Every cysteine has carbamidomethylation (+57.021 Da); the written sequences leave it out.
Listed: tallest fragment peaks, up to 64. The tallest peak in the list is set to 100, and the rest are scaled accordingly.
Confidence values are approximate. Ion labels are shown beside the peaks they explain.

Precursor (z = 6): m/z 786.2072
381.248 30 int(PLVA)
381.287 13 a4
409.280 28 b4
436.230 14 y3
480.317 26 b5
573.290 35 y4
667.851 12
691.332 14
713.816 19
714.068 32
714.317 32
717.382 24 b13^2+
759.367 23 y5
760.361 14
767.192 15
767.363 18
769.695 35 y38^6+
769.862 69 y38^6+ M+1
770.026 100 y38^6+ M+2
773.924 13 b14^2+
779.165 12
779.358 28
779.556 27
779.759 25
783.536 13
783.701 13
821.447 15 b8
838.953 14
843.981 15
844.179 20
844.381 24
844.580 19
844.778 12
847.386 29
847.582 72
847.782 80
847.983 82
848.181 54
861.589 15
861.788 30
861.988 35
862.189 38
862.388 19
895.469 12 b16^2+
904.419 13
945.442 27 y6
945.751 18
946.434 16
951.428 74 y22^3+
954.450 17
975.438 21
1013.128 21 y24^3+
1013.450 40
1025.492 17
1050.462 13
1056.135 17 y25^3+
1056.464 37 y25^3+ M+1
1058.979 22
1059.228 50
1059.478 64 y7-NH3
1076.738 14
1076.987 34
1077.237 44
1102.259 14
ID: VPLVAPEDLRDDIIENAPTTHTEEYSGEEKTWMWWHNFR
Certainty: high
Error: -1.7 ppm
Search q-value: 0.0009
Protein match: Protein arginine N-methyltransferase 5 (PRMT5, O14744)
Protein positions: 155-193
Protein's organism: Homo sapiens
Observed mass: 4711.200 Da

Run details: Sample: Homo sapiens. Experimental condition: strain: HEK-293T; material: cells. The proteins had been digested by trypsin. Fragmentation was carried out by HCD, with Q Exactive as the instrument.